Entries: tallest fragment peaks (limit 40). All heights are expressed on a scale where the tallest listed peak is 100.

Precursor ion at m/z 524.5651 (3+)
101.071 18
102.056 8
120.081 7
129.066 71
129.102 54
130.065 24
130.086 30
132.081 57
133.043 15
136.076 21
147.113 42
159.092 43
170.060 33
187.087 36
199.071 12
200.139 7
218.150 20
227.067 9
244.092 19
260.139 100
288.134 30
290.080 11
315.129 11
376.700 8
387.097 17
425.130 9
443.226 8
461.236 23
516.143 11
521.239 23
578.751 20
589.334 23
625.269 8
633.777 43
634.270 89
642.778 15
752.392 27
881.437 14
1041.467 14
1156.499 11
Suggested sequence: TWQDC[+57.0215]EYKD[+57.0215]AAK, likely, 75%
Assignments: Imm-Q 101.07; Imm-E 102.06; y1-H2O 129.10; y1-NH3 130.09; Imm-C(cam) 133.04; Imm-Y 136.08; y1 147.11; Imm-W 159.09; y2-H2O 200.14; y2 218.15; internal QD 244.09; a2 260.14; b2 288.13; internal C[+57.0215]E 290.08; internal D[+57.0215]AA 315.13; y6^2 376.70; y4-H2O 443.23; y4 461.24; y8^2 521.24; y9^2 578.75; y5 589.33; y10-H2O^2 633.78; y10-NH3^2 634.27; y10^2 642.78; y6 752.39; y7 881.44; y8 1041.47; y9 1156.50

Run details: Sample: Homo sapiens. Sample details: material: brain tumor tissue lysate; treatment: immunoprecipitation with anti-ANXA2 antibody; extract: ANXA2 immunoprecipitate, SDS-PAGE separated. Protease for the digest: trypsin. The instrument in this experiment was Q Exactive; ions were fragmented by HCD.